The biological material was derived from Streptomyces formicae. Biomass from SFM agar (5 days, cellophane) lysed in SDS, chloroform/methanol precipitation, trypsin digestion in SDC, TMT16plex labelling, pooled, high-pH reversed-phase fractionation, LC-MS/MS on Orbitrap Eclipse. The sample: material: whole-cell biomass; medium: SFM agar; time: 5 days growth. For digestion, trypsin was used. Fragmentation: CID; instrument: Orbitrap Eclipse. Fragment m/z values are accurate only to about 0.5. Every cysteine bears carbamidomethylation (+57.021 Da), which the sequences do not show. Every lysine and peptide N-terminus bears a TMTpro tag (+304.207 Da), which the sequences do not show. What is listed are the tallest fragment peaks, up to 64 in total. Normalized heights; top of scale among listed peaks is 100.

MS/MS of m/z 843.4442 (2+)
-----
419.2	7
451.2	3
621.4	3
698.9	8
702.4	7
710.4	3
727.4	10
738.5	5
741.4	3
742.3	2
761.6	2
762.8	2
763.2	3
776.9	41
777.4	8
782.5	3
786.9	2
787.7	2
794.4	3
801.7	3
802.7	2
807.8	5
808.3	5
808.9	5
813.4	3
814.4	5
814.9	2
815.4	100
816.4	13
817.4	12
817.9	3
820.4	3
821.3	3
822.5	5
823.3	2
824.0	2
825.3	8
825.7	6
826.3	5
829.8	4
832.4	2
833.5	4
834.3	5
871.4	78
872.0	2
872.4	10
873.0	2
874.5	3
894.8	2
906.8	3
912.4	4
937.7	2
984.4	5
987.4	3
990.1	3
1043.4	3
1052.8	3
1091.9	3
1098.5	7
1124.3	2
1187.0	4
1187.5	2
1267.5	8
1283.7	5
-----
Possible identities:
#1 NPADIPWGQLGVD	0.99
Modified residues: only the fixed ones
Theoretical neutral mass: 1684.8745 Da
Precursor error: -0.4 ppm
Taxon: Streptomyces formicae
Neutral mass: 1684.874 Da
Peptide ends: one end was not made by the enzyme
Order not shown by the fragments: P2-D4, P6-W7, G8-Q9, L10-D13
Explained peaks: [(419.2, "b1+"), (702.4, "b4+"), (815.4, "b5+"), (816.4, "b5+ isotope"), (871.4, "y8+"), (984.4, "y9+"), (1098.5, "b7+"), (1267.5, "y12+"), (1283.7, "b9+")]